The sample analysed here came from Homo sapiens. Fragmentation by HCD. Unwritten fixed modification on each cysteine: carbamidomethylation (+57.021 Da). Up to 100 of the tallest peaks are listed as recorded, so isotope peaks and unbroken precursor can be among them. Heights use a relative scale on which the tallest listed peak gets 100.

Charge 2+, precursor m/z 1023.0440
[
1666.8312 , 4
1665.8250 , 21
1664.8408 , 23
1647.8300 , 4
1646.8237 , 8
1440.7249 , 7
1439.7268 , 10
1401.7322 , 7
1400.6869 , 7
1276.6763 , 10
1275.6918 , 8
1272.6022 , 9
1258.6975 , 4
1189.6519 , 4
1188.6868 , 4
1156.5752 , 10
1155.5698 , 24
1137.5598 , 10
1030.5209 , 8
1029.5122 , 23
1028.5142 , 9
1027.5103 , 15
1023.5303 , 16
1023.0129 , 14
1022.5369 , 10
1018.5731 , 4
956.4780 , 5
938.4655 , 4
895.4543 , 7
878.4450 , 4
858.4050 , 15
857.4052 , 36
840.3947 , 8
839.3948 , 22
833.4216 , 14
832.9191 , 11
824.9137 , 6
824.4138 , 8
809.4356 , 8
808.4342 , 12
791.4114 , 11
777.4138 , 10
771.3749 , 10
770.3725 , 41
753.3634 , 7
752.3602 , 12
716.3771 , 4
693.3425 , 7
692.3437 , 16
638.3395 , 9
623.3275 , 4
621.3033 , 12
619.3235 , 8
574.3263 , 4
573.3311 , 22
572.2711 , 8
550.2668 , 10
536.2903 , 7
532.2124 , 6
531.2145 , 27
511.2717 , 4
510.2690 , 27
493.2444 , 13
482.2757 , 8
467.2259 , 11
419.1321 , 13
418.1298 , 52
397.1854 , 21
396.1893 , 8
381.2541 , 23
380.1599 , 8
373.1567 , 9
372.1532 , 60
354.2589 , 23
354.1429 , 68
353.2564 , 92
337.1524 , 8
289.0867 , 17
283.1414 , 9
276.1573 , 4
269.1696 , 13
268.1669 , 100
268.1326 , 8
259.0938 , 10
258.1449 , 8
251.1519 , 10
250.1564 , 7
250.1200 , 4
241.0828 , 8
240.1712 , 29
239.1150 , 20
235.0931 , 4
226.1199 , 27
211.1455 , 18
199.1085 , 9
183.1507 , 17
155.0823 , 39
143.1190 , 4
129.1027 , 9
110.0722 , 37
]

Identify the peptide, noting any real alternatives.
LPGIPQGNLGAAVSPTSIHTD (confidence 0.99)

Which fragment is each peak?
b3	268.1669
a4	353.2564
y3-H2O	354.1429
y3	372.1532
y7	770.3725
int PG	155.0823
immonium H	110.0722
y8	857.4052
a3	240.1712
int PQGNL	510.2690
int PQ	226.1199
y12	1155.5698
a4 isotope	354.2589
y17	1664.8408
b4	381.2541
y8-H2O	839.3948
int PQGN	397.1854
int HT	239.1150
b2	211.1455
a2	183.1507
y10	1027.5103
y8 isotope	858.4050
y17++ isotope	833.4216
b3 isotope	269.1696
y7-H2O	752.3602
y4-H2O	467.2259
y17++	832.9191
y15	1439.7268
int IH	251.1519
y12 isotope	1156.5752
y7 isotope	771.3749
y12-H2O	1137.5598
y3 isotope	373.1567
y10 isotope	1028.5142
int PQG	283.1414
int PT	199.1085
y17-H2O	1646.8237
y5	572.2711
y17-NH3++	824.4138
y8-H2O isotope	840.3947
int AVS	258.1449
b3-H2O	250.1564
y7-H2O isotope	753.3634
y15 isotope	1440.7249
y17-NH3++ isotope	824.9137
y9	956.4780
b11	1018.5731
b14-NH3	1258.6975
y9-H2O	938.4655
int PQGNL isotope	511.2717
y2	235.0931
b13	1188.6868
y17-H2O isotope	1647.8300

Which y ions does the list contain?
y2, y3, y5, y7, y8, y9, y10, y12, y15 and y17.